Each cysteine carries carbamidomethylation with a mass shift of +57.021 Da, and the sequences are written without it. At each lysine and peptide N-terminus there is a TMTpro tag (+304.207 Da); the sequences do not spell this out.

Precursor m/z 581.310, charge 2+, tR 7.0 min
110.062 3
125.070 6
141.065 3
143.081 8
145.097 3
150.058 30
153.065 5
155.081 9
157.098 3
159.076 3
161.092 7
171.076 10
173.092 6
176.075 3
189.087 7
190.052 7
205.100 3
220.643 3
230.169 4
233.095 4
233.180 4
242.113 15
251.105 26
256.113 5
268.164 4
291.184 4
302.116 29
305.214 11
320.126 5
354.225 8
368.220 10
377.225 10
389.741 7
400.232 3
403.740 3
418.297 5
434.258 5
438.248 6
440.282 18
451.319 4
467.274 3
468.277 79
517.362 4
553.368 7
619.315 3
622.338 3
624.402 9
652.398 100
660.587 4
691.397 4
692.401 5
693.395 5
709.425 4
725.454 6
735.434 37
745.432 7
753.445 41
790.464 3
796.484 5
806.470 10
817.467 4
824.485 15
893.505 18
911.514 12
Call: YLATASTM
Confidence: very strong
Other candidates: -
PTMs: only the fixed ones | Bond coverage: 6 of 7 | Species: Homo sapiens | Observed mass: 1160.605 Da | Peptide ends: one end was not made by the enzyme | Order taken from the database: L2-A3
Labelled peaks: 141.065 = internal-AS-H2O; 145.097 = internal-AT-CO; 150.058 = y1; 155.081 = internal-AT-H2O; 159.076 = internal-AS; 161.092 = internal-ST-CO; 171.076 = internal-ST-H2O; 173.092 = internal-AT; 189.087 = internal-ST; 233.095 = y2-H2O; 251.105 = y2; 305.214 = tag ion; 320.126 = y3-H2O; 440.282 = a1; 468.277 = b1; 553.368 = a2; 624.402 = a3; 652.398 = b3; 725.454 = a4; 735.434 = b4-H2O; 753.445 = b4; 796.484 = a5; 806.470 = b5-H2O; 824.485 = b5; 893.505 = b6-H2O; 911.514 = b6

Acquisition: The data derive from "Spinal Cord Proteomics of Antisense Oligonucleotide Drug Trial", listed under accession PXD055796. The sample originates from Homo sapiens. Sample conditions: run type: fraction series; material: spinal cord tissue; extract: high-pH reversed-phase peptide fraction; fraction: 86. Digestion: trypsin. Acquisition: HCD on Orbitrap Astral.